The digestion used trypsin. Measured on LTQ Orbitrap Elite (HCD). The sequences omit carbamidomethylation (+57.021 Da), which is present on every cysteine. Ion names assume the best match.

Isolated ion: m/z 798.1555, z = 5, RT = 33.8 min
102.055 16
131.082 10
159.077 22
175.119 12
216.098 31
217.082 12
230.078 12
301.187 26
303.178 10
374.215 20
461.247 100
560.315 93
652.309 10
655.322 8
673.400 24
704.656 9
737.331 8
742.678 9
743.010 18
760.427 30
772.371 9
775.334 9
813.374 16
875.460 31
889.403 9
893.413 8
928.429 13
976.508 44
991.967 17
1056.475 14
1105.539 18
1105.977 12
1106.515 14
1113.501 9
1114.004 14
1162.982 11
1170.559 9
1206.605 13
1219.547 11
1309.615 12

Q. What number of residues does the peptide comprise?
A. The peptide has 38 residues.

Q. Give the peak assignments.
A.
175.12,y1
303.18,y2
374.22,y3
461.25,y4
560.32,y5
673.40,y6
760.43,y7
875.46,y8
976.51,y9
1105.54,y10
1206.61,y11
159.08,b2
216.10,b3
1309.62,b13
655.32,b13^2
772.37,b15^2
775.33,b23^3
652.31,y12-H2O^2
991.97,b21-H3PO4^2
1056.48,b22-H3PO4^2
1113.50,b23-H3PO4^2
131.08,a2
217.08,int(DT)
230.08,int(DN)
102.06,Imm-E
1114.00,b23-H3PO4^2 isotope

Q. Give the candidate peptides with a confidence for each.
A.
  TGGIGDSRPPSFHPHAGGGS(ph)QENLDNDTETDSLVSAQR	probable, 95%

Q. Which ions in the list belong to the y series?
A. y1, y2, y3, y4, y5, y6, y7, y8, y9, y10 and y11.

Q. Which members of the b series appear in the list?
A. b2, b3, b13, b15 and b23.

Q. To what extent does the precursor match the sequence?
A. Using the theoretical m/z of 798.1566, one obtains an error of -1.3 ppm.

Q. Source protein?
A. Segment polarity protein dishevelled homolog DVL-3 (DVL3, Q92997), residues 106 to 143.